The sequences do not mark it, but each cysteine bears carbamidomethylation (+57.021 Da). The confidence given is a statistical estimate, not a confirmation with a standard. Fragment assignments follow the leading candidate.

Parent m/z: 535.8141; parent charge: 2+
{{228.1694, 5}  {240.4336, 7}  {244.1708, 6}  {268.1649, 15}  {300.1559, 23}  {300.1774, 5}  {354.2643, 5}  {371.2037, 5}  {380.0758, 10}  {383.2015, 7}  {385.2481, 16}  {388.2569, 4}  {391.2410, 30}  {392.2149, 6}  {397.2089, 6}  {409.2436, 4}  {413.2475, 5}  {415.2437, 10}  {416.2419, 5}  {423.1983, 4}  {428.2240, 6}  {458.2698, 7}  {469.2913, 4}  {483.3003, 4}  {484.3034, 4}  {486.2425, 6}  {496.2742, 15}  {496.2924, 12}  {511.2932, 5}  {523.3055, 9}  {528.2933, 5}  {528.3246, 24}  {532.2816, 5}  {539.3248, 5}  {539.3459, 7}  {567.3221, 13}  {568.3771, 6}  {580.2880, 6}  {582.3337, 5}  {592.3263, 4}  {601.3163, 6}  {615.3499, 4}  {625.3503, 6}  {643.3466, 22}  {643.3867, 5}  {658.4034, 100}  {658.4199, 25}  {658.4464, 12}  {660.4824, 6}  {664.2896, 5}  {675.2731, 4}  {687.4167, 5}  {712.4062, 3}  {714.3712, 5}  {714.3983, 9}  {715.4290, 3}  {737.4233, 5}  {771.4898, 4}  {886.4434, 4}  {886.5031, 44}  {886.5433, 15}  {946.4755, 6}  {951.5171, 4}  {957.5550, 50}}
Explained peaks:
- 244.17: y2 +PK
- 391.24: y3 +F
- 658.40: y6 +PVA
- 771.49: y7 +L
- 957.56: y9 +AD
- 300.16: b3 +IAD
- 413.25: b4 +L
- 385.25: a4
- 415.24: PVAF internal
Best candidate: IADLPVAFPK (99%)
Modified residues: none
Elemental formula: C52H83N11O13
Monoisotopic mass: 1069.6172 Da
Precursor error: -3.3 ppm
Explained intensity: 36%
Backbone bonds with an ion: 5 of 9
Measured neutral mass: 1069.614 Da
Stretches of unproven order: A2-D3, P5-A7, P9-K10

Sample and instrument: Sample origin: Arabidopsis thaliana. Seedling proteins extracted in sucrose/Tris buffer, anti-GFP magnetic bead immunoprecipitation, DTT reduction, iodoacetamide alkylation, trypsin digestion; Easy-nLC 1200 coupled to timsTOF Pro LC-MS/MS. Experimental condition: material: seedlings; time: 10 days; extract: anti-GFP immunoprecipitation. Protein cleavage by trypsin. Setup: timsTOF Pro, CID.